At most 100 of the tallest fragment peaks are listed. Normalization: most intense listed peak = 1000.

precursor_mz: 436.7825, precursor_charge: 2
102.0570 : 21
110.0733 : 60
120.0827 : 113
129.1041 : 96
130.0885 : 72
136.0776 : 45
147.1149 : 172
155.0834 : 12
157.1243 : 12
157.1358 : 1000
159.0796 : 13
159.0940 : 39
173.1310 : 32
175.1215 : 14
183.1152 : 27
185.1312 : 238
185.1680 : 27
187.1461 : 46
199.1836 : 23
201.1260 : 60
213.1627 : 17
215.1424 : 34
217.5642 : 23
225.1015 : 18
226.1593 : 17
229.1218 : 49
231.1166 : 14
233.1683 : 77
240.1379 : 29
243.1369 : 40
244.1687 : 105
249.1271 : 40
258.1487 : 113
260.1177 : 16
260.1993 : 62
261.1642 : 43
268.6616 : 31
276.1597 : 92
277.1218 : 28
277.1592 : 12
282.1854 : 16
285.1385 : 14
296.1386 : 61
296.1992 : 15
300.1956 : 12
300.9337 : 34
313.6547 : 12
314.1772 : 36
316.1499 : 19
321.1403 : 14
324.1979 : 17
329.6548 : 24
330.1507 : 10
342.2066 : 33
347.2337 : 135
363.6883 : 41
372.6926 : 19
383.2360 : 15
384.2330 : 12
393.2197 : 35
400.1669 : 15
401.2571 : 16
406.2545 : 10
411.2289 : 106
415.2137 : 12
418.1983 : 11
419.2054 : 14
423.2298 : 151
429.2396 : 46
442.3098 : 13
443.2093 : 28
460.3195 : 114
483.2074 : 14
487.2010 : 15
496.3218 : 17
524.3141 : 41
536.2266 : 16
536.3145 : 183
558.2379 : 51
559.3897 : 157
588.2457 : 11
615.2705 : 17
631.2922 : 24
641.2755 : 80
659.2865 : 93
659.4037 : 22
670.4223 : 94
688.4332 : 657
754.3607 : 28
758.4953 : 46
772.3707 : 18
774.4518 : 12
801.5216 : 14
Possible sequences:
1) AIEVLSIK (99%)
Modifications: none
Molecular formula: C40H73N9O12
Monoisotopic mass: 871.5379 Da
Precursor error: +14.4 ppm
Bonds covered: 7 of 7
Protein match: DNA polymerase I (polA, A0AAW9K2K1)
Position in protein: 462-469
Species: Carnobacterium maltaromaticum
Observed mass: 871.550 Da
Residues the ladder does not order: none
Assigned peaks: y1 = 147.11, y2 = 260.20, y3 = 347.23, y4 = 460.32, y5 = 559.39, y6 = 688.43, y7 = 801.52, b2 = 185.13, b3 = 314.18, y1-H2O = 129.10, y1-NH3 = 130.09, y4-H2O = 442.31, y6-H2O = 670.42, a2 = 157.14, internal-LS-CO = 173.13, internal-LS-H2O = 183.12, internal-VL-CO = 185.17, internal-LS = 201.13, internal-VL = 213.16, internal-IE-CO = 215.14, internal-EV = 229.12, internal-IE = 243.14, internal-VLS-H2O = 282.19, internal-VLS = 300.20, internal-IEV-H2O = 324.20, internal-IEV = 342.21, internal-EVLS = 429.24, imm(E) = 102.06
Another precursor seems to contribute: ASHFDTILFEK, charge 3, m/z 436.57; its peaks: b2 = 159.08, y2 = 276.16, b3 = 296.14, y3 = 423.23, b4 = 443.21, y4 = 536.31, b5 = 558.24, b6 = 659.29, b7 = 772.37

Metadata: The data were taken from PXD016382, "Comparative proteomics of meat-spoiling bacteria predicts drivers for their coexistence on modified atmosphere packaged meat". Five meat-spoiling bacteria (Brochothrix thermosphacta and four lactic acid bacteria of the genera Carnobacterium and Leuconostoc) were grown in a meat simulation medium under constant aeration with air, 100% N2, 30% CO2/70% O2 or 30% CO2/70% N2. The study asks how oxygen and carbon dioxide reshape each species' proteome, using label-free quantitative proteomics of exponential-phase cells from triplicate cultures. The sample: material: bacterial cells; medium: meat simulation medium; time: exponential growth phase. The proteins underwent trypsin digestion. The measurements used Q Exactive HF-X as the mass spectrometer and HCD for fragmentation.